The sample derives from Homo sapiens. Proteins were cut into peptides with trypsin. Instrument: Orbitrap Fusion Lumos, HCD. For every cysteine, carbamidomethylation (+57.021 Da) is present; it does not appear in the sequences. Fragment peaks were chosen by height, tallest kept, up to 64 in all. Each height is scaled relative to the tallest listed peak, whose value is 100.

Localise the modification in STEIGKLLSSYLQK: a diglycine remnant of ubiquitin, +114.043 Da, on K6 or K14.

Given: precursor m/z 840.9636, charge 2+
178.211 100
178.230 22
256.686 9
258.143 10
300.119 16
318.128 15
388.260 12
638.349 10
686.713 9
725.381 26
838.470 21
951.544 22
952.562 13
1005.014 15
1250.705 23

For y6 at 725.381, y7 at 838.470 and y8 at 951.544, K6 gives a match and placement on K14 gives none. Modification site K6, peptide STEIGK[GG]LLSSYLQK.

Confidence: very high, 99%
Fragment ions: {"258.143": "y2-NH3", "300.119": "b3-H2O", "318.128": "b3", "388.260": "y3", "638.349": "y5", "725.381": "y6", "838.470": "y7", "951.544": "y8", "1250.705": "y10"}